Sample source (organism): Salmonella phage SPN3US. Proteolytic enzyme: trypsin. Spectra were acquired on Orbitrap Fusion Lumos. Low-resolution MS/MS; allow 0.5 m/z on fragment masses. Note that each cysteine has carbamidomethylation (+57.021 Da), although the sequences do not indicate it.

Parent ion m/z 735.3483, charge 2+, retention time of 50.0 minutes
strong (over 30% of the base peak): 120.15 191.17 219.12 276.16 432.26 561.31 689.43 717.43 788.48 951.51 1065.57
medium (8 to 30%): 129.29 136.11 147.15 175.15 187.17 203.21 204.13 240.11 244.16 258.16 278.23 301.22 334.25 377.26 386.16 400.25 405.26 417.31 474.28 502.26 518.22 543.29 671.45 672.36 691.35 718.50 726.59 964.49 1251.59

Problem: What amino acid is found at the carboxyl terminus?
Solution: That is lysine (K).

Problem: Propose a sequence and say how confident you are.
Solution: AFGENYVQEGVEK
Certainty: secure, 99%

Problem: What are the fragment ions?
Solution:
147.15 y1
432.26 y4
561.31 y5
689.43 y6
788.48 y7
951.51 y8
1065.57 y9
1251.59 y11
219.12 b2
405.26 b4
543.29 y5-H2O
671.45 y6-H2O
672.36 y6-NH3
502.26 b5-NH3
191.17 a2
377.26 a4
258.16 b3-H2O or y2-H2O
276.16 y2 or b3
726.59 precursor-H2O(2+)
120.15 F immonium
136.11 Y immonium